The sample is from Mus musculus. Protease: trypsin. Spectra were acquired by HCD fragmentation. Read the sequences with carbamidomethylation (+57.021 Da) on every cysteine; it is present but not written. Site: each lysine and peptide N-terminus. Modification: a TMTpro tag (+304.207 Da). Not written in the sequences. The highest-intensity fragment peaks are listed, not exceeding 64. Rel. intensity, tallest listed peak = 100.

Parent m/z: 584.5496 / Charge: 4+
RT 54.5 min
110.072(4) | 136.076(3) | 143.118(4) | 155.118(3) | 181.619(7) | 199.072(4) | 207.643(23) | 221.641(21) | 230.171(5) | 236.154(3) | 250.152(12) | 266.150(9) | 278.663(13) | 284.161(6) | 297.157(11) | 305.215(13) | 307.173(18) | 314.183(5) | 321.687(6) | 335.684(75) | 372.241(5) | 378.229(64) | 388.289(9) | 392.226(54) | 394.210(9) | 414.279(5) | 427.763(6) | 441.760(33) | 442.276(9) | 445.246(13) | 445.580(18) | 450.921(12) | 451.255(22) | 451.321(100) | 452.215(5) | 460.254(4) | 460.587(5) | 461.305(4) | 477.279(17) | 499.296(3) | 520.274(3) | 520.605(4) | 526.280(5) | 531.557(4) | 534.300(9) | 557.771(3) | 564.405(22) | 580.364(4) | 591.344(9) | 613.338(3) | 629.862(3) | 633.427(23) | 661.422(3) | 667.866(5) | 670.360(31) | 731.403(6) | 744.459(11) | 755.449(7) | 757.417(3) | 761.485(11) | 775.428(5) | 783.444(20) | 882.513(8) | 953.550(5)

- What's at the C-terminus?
  Lysine (K).

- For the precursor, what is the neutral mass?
  By the relation M = (m/z − 1.00728) × 4, M is 2334.169 Da.

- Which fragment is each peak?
  451.321  y1
564.405  y2
731.403  y3
442.276  b1
221.641  b1²⁺
499.296  b2
250.152  b2²⁺
278.663  b3²⁺
613.338  b4
307.173  b4²⁺
670.360  b5
335.684  b5²⁺
783.444  b6
392.226  b6²⁺
882.513  b7
441.760  b7²⁺
953.550  b8
477.279  b8²⁺
534.300  b9²⁺
633.427  y3-H3PO4
761.485  y4-H3PO4
414.279  a1
755.449  a6
110.072  immonium H
305.215  cleaved tag

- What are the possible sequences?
  1. HGGGGIVANLS[Phospho]EQS[Phospho]LK	99%

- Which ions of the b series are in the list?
  b1, b2, b3, b4, b5, b6, b7, b8 and b9.

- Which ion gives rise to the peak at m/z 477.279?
  The peak at m/z 477.279 is assigned to b8²⁺, which represents the first 8 residues (HGGGGIVA), charge 2+.

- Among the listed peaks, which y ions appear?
  y1, y2 and y3.

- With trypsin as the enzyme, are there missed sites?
  None.